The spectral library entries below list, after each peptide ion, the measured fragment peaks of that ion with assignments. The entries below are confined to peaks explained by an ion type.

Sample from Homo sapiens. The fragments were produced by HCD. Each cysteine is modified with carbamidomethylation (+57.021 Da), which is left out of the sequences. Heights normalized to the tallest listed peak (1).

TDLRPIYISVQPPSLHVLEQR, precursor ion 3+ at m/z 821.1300
588.338 (1.00) y10^2+, 1175.669 (0.83) y10, 1286.724 (0.42) b11
1078.613 (0.31) y9, 1158.665 (0.19) b10, 1041.584 (0.16) b9-H2O
303.180 (0.16) y2, 521.296 (0.16) b9-H2O^2+, 781.442 (0.16) y6
859.472 (0.15) b7, 1059.597 (0.15) b9, 530.300 (0.13) b9^2+
972.565 (0.13) b8, 539.811 (0.11) y9^2+, 1258.734 (0.10) a11
545.311 (0.08) y4, 136.077 (0.07) imm(Y), 187.110 (0.07) int. SV
696.412 (0.06) b6, 643.367 (0.06) y11-H2O^2+, 981.562 (0.06) y8
1130.673 (0.06) a10, 159.115 (0.05) int. SV-CO, 175.121 (0.05) y1
1303.726 (0.05) y11, 228.137 (0.03) int. VQ, 110.073 (0.03) imm(H)
749.102 (0.03) y19^3+, 282.147 (0.03) int. PPS, 391.224 (0.03) y6^2+
486.785 (0.03) b8^2+, 486.271 (0.03) b4, 430.239 (0.03) b7^2+
944.573 (0.02) a8, 570.832 (0.02) b10-H2O^2+, 432.224 (0.02) y3
435.239 (0.02) int. PSLH, 374.214 (0.02) int. PIY, 201.127 (0.01) int. IS
270.195 (0.01) int. LR, 200.140 (0.01) int. VQ-CO
Certainty: very strong, 99%

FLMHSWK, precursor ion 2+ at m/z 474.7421
120.082 (1.00) imm(F), 233.167 (0.84) a2, 688.328 (0.76) y5
420.228 (0.29) y3, 557.288 (0.29) y4, 261.162 (0.27) b2
801.416 (0.26) y6, 401.211 (0.17) y6^2+, 147.114 (0.16) y1
269.108 (0.14) int. MH, 356.142 (0.14) int. MHS, 129.103 (0.13) y1-H2O
344.668 (0.11) y5^2+, 333.196 (0.10) y2, 130.087 (0.10) y1-NH3
110.073 (0.08) imm(H), 539.277 (0.08) y4-H2O, 225.100 (0.07) int. HS
670.317 (0.06) y5-H2O, 338.130 (0.06) int. MHS-H2O, 382.193 (0.05) int. LMH
279.147 (0.03) y4^2+, 598.283 (0.02) b5-H2O, 501.268 (0.02) a4
616.295 (0.02) b5, 469.225 (0.02) int. LMHS, 783.401 (0.02) y6-H2O
411.180 (0.02) int. HSW, 241.113 (0.02) int. MH-CO, 529.266 (0.02) b4
274.121 (0.01) int. SW, 315.182 (0.01) y2-H2O
Certainty: very strong, 99%

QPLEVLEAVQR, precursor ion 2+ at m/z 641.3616
715.410 (1.00) y6, 208.108 (0.92) b2-H2O, 632.356 (0.78) precursor-H2O^2+
243.134 (0.74) int. LE, 814.478 (0.62) y7, 473.283 (0.61) y4
1056.604 (0.59) y9, 175.119 (0.51) y1, 602.323 (0.47) y5
943.520 (0.31) y8, 451.220 (0.31) b4-NH3, 209.092 (0.20) b2-NH3
215.139 (0.19) int. LE-CO, 286.150 (0.19) y2-NH3, 102.056 (0.19) imm(E)
303.177 (0.15) y2, 201.123 (0.15) int. EV-CO, 862.470 (0.15) b8-H2O
450.232 (0.13) b4-H2O, 101.071 (0.13) a1, 322.175 (0.13) b3-NH3
229.118 (0.13) int. EV, 342.203 (0.12) int. LEV, 402.246 (0.10) y3
183.150 (0.10) int. PL-CO, 158.093 (0.09) y1-NH3, 314.173 (0.08) int. LEA
550.288 (0.08) b5-NH3, 385.219 (0.07) y3-NH3, 226.119 (0.07) b2
200.140 (0.07) int. VQ-CO, 211.145 (0.06) int. PL, 143.118 (0.06) int. AV-CO
584.319 (0.06) y5-H2O, 662.386 (0.06) b6-H2O, 171.113 (0.06) int. AV
112.087 (0.06) imm(R-NH3), 413.240 (0.03) int. VLEA, 228.135 (0.03) int. VQ
299.173 (0.03) int. AVQ, 340.188 (0.03) int. PLE, 213.161 (0.03) int. VL
321.191 (0.03) b3-H2O, 549.305 (0.03) b5-H2O
Certainty: very strong, 99%

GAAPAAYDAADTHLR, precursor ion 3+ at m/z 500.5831
169.098 (1.00) int. AP, 129.067 (0.99) b2, 141.103 (0.96) int. AP-CO
136.077 (0.78) imm(Y), 240.136 (0.70) int. AAP, 101.072 (0.68) a2
526.313 (0.61) y4, 175.120 (0.56) y1, 641.340 (0.52) y5
898.442 (0.52) y8, 783.415 (0.52) y7, 712.379 (0.46) y6
434.551 (0.42) y12^3+ 13C, 434.217 (0.39) y12^3+, 200.104 (0.37) b3
207.114 (0.34) int. AY-CO, 263.660 (0.30) y4^2+, 288.205 (0.27) y2
566.775 (0.24) y10^2+, 1061.506 (0.24) y9, 425.265 (0.23) y3
518.226 (0.22) int. PAAYD, 350.137 (0.22) int. AYD, 531.256 (0.20) y9^2+
279.099 (0.20) int. YD, 110.072 (0.19) imm(H), 1132.545 (0.19) y10
115.088 (0.18) int. AA-CO, 392.211 (0.18) y7^2+, 602.295 (0.18) b7
651.323 (0.15) y12^2+ 13C, 143.082 (0.14) int. AA, 235.109 (0.14) int. AY
650.821 (0.13) y12^2+, 213.136 (0.12) y3^2+, 182.094 (0.12) b3-H2O
421.174 (0.10) int. AAYD, 449.726 (0.10) y8^2+, 239.116 (0.09) int. TH
589.267 (0.09) int. PAAYDA, 321.173 (0.09) y5^2+, 356.691 (0.09) y6^2+
1203.585 (0.08) y11, 187.073 (0.08) int. DA, 439.236 (0.08) b6
258.110 (0.07) int. DAA, 159.077 (0.07) int. DA-CO, 251.152 (0.06) int. HL
158.093 (0.06) y1-NH3
Certainty: very strong, 99%

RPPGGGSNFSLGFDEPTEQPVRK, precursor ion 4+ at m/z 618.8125
701.852 (1.00) y12^2+, 723.353 (0.64) b8, 120.081 (0.62) imm(F)
954.537 (0.40) y8, 499.337 (0.38) y4, 758.395 (0.38) y13^2+
801.910 (0.35) y14^2+, 939.441 (0.30) b10-H2O, 435.715 (0.30) b9^2+
957.451 (0.24) b10, 479.230 (0.21) b10^2+, 870.421 (0.21) b9
673.341 (0.21) y11^2+, 526.766 (0.20) b11-H2O^2+, 609.306 (0.19) b7
470.227 (0.19) b10-H2O^2+, 173.129 (0.17) int. SL-CO, 627.397 (0.17) y5
542.292 (0.17) y9^2+, 535.772 (0.16) b11^2+, 477.772 (0.15) y8^2+
320.124 (0.14) int. GFD, 533.289 (0.14) y9-H2O^2+, 599.809 (0.12) y10^2+
522.280 (0.12) b6, 564.283 (0.11) b12^2+, 245.076 (0.10) int. DE
303.214 (0.10) y2, 254.161 (0.09) b2, 177.102 (0.09) int. GF-CO
1083.583 (0.08) y9, 449.167 (0.07) int. GFDE, 857.488 (0.06) y7
201.123 (0.06) int. SL, 353.175 (0.05) b8-H2O^2+, 465.256 (0.05) b5
875.450 (0.05) y15^2+, 842.432 (0.05) a9, 591.301 (0.05) b7-H2O
1198.613 (0.05) y10, 263.103 (0.05) int. FD, 362.181 (0.04) b8^2+
217.098 (0.04) int. FS-H2O, 695.358 (0.04) a8, 205.098 (0.04) int. GF
756.440 (0.03) y6, 555.282 (0.03) b12-H2O^2+, 235.108 (0.03) int. FS
433.208 (0.03) int. LGFD, 937.519 (0.03) y8-NH3, 706.335 (0.03) b8-NH3
202.082 (0.03) int. SN, 456.210 (0.03) int. PTEQ, 426.710 (0.02) b9-H2O^2+
936.525 (0.02) y8-H2O, 353.230 (0.02) int. PVR, 147.113 (0.02) y1
427.204 (0.02) b9-NH3^2+, 392.146 (0.02) int. FDE, 1065.569 (0.02) y9-H2O
171.113 (0.02) int. LG, 929.464 (0.02) a10
Certainty: very strong, 99%